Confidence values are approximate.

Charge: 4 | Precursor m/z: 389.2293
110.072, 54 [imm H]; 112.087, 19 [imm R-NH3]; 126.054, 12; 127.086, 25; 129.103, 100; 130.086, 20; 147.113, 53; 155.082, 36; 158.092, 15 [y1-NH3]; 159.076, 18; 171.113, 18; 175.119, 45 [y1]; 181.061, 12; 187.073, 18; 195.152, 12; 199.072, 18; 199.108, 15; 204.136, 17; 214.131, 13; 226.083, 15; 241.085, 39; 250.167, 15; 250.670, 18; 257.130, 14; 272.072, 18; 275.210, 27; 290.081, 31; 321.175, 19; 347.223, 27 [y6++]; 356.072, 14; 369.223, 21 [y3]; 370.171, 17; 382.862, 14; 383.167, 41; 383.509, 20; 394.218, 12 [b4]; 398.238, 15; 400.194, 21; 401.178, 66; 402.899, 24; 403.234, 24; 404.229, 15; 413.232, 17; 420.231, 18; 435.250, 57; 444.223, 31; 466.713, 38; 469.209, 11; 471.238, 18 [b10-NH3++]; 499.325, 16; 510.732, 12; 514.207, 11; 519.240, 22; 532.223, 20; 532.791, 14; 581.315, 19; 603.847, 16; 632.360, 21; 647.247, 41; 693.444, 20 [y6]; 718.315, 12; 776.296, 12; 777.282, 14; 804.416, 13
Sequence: KGHAAPTPTPVKPPR 90%
PTMs: none
Calculated mass: 1552.8838 Da
Precursor error: +2.8 ppm
Explained intensity: 15%
Protein's organism: Bos taurus
Residues whose order the peaks leave open: K1-A4, A5-T9, P10-K12

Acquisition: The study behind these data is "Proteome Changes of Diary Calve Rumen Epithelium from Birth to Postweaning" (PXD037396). The sample was taken from Bos taurus. The protein sample was treated with trypsin for digestion. Spectra from Q Exactive HF, fragmentation method HCD.